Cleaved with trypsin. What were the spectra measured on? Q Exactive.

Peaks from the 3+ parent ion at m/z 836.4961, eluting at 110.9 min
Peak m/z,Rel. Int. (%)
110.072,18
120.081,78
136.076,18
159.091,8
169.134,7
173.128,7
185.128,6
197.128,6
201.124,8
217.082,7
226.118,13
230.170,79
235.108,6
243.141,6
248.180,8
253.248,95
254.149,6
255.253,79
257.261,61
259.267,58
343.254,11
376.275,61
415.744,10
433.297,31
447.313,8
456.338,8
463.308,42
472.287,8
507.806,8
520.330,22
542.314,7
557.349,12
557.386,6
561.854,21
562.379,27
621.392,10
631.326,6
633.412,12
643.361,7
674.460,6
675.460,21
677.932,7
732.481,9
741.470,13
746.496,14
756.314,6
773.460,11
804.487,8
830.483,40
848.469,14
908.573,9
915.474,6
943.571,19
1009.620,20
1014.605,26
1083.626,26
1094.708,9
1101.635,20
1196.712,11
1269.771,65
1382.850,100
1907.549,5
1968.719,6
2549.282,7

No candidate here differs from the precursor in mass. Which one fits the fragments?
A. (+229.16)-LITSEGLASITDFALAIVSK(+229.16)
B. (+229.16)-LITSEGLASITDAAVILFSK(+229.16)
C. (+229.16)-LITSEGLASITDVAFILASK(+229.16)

A fits best. b and y ion matches: 13 for A, 10 for B and 10 for C.

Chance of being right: 99%
Peak labels:
| m/z | ion |
|---|---|
| 376.275 | y1 |
| 463.308 | y2 |
| 562.379 | y3 |
| 675.460 | y4 |
| 746.496 | y5 |
| 343.254 | b1 |
| 456.338 | b2 |
| 557.386 | b3 |
| 773.460 | b5 |
| 830.483 | b6 |
| 943.571 | b7 |
| 1014.605 | b8 |
| 1101.635 | b9 |
| 1083.626 | b9-H2O |
| 1196.712 | b10-H2O |
| 120.081 | imm. F |
| 230.170 | tag ion |